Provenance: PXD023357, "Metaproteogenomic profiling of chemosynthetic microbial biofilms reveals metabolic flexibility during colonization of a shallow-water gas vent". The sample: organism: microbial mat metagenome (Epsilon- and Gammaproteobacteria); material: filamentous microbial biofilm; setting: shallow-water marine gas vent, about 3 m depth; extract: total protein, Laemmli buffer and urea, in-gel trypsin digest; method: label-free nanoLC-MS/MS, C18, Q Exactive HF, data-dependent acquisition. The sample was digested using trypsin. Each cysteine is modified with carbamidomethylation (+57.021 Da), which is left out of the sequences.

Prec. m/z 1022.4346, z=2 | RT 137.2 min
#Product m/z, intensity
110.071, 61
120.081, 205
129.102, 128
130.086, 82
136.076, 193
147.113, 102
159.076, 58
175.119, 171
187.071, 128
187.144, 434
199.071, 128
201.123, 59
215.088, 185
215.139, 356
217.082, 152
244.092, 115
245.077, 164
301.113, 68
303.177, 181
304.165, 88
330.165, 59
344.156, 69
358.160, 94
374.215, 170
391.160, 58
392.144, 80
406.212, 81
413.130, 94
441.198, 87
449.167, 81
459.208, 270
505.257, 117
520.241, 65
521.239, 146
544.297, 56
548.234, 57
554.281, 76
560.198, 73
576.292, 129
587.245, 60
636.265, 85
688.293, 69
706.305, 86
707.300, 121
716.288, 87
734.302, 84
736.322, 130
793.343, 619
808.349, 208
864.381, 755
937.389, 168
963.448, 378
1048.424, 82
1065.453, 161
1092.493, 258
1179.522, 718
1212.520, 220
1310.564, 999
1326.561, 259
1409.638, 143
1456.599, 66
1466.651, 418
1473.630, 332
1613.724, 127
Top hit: GEN(+0.98)EFGVMSEVAGCAMAGAR - likely, 70%
Observed mass: 2042.855 Da
Annotation:
m/z 175.119: y(1)
m/z 303.177: y(3)
m/z 374.215: y(4)
m/z 505.257: y(5)
m/z 576.292: y(6)
m/z 736.322: y(7)
m/z 793.343: y(8)
m/z 864.381: y(9)
m/z 963.448: y(10)
m/z 1092.493: y(11)
m/z 1179.522: y(12)
m/z 1310.564: y(13)
m/z 1409.638: y(14)
m/z 1466.651: y(15)
m/z 1613.724: y(16)
m/z 187.071: b(2)
m/z 734.302: b(7)
m/z 413.130: b(4)-H2O
m/z 560.198: b(5)-H2O
m/z 716.288: b(7)-H2O
m/z 159.076: a(2)
m/z 706.305: a(7)
m/z 199.071: internal-SE-H2O
m/z 217.082: internal-SE
m/z 245.077: internal-EN(+0.98)
m/z 304.165: internal-FGV
m/z 392.144: internal-N(+0.98)EF
m/z 449.167: internal-N(+0.98)EFG
m/z 120.081: immonium F